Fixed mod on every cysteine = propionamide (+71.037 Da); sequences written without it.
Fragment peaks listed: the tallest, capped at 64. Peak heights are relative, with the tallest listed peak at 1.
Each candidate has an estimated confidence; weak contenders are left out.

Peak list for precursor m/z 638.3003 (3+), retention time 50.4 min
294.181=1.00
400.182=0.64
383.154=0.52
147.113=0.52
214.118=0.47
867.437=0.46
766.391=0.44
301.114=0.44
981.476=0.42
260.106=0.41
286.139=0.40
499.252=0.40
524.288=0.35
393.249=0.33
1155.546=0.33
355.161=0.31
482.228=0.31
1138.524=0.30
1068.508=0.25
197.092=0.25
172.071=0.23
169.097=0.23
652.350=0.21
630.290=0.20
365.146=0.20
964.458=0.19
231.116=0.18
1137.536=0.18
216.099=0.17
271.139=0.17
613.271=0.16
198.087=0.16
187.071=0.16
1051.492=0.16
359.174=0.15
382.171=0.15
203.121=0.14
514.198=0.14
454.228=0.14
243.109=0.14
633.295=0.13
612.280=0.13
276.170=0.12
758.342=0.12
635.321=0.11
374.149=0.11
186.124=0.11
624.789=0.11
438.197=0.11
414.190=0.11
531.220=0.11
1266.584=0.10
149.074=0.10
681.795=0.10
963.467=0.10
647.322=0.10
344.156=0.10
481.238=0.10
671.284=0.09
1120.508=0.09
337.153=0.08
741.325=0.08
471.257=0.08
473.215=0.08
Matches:
  VNGEVMQSSNTNQMVFK - almost certain, 99%
PTMs: none
Formula: C79H129N23O28S2
Calculated mass: 1911.8819 Da
Explained intensity: 85%
Cleavages seen: 15 of 16
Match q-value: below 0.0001
Protein match: Oxaloacetate tautomerase FAHD2A, mitochondrial (FAHD2A, F1MLX0)
Residues: 239-255
Protein's organism: Bos taurus
Order not fixed by the main ion series: V1-N2
Interpreted peaks:
| m/z | ion |
|---|---|
| 147.11 | y1 |
| 294.18 | y2 |
| 393.25 | y3 |
| 524.29 | y4 |
| 652.35 | y5 |
| 766.39 | y6 |
| 867.44 | y7 |
| 981.48 | y8 |
| 1068.51 | y9 |
| 1155.55 | y10 |
| 214.12 | b2 |
| 271.14 | b3 |
| 400.18 | b4 |
| 499.25 | b5 |
| 630.29 | b6 |
| 758.34 | b7 |
| 276.17 | y2-18 |
| 635.32 | y5-17 |
| 963.47 | y8-18 |
| 964.46 | y8-17 |
| 1051.49 | y9-17 |
| 1137.54 | y10-18 |
| 1138.52 | y10-17 |
| 1266.58 | y11-17 |
| 633.30 | y11-18^2+ |
| 197.09 | b2-17 |
| 382.17 | b4-18 |
| 383.15 | b4-17 |
| 481.24 | b5-18 |
| 482.23 | b5-17 |
| 612.28 | b6-18 |
| 741.33 | b7-17 |
| 186.12 | a2 |
| 471.26 | a5 |
| 172.07 | internal NG |
| 187.07 | internal GE |
| 198.09 | internal QS-18 |
| 203.12 | internal VM-28 |
| 216.10 | internal QS |
| 231.12 | internal VM |
| 243.11 | internal NQ |
| 260.11 | internal MQ |
| 286.14 | internal GEV |
| 301.11 | internal NGE |
| 344.16 | internal TNQ |
| 359.17 | internal VMQ |
| 374.15 | internal NQM |
| 473.22 | internal NQMV |

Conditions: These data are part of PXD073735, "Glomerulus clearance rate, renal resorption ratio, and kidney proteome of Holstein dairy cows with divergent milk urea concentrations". Species sampled: Bos taurus. Conditions of this sample: strain: German Holstein; material: kidney cortex and medulla; medium: total mixed ration, 15% crude protein. Protein digestion was performed with trypsin. Data acquired on Q Exactive HF.